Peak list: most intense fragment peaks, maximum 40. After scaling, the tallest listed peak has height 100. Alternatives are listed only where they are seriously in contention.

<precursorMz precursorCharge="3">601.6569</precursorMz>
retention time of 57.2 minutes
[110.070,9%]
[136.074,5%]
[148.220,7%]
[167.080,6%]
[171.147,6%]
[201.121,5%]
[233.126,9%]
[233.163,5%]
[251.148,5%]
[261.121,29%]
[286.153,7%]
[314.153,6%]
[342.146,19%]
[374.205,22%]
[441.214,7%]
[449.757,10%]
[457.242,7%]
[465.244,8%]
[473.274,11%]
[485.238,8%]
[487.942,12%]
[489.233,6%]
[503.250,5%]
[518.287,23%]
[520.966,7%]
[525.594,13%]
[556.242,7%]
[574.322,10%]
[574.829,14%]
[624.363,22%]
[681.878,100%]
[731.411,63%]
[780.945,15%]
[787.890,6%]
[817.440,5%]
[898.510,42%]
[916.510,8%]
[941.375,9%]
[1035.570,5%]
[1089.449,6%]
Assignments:
898.510  y8
449.757  y8²⁺
1035.570  y9
518.287  y9²⁺
574.829  y10²⁺
624.363  y11²⁺
681.878  y12²⁺
731.411  y13²⁺
487.942  y13³⁺
780.945  y14²⁺
520.966  y14³⁺
342.146  b3
441.214  b4
556.242  b5
314.153  a3
251.148  internal-LH
465.244  internal-DVLH
110.070  immonium H
Rank 1: [-17.0265]-QMVVDVLHPTRPNVSK
Conf.: fairly high, 90%
Chemical formula: C79H131N23O23S
Theoretical neutral mass: 1801.9509 Da
Intensity explained: 66%
Bonds covered: 7 of 15
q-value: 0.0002
Measured neutral mass: 1801.949 Da
Order taken from the database: Q1-M2, P9-K16

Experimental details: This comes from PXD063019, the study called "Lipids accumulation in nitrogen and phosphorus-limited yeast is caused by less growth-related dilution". Organisms in this study: Yarrowia lipolytica and Rhodotorula toruloides. Recorded for this sample: strain: IFO0880; material: cells; method: label-free data-dependent acquisition, Orbitrap Fusion Lumos. The protein sample was treated with trypsin for digestion. The experiment used HCD for fragmentation.